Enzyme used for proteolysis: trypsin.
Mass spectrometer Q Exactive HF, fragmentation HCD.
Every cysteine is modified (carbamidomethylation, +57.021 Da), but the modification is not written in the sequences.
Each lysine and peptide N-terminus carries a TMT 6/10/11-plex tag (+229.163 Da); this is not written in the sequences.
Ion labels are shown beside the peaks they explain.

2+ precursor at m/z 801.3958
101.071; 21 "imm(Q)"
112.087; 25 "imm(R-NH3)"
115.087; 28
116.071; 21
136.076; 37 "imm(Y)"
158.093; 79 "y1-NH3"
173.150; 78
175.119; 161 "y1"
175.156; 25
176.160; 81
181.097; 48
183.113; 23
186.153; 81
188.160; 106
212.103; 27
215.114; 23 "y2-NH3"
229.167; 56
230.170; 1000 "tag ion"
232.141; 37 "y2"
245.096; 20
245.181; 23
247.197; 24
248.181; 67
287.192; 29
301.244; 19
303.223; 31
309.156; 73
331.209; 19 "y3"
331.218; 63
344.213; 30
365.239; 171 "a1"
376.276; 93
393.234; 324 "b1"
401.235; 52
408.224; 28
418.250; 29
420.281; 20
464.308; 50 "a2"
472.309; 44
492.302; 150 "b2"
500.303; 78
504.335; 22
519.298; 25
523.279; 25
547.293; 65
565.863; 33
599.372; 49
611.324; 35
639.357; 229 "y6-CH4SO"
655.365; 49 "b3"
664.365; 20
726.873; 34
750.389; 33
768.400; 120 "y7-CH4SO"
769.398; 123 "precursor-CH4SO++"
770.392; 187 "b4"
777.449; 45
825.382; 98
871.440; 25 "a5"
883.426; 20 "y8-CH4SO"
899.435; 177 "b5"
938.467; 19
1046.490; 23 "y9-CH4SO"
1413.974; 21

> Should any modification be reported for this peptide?
Yes, this peptide carries oxidation on M7.

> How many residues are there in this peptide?
11 residues.

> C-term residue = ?
R, arginine.

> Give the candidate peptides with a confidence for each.
1. YVYDEPM(ox)QVGR, probability 0.99

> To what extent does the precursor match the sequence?
Against the calculated m/z of 801.3952, the error is +0.8 ppm.

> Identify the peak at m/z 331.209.
For m/z 331.209, the assignment is y3: the last 3 residues (VGR), charge 1+.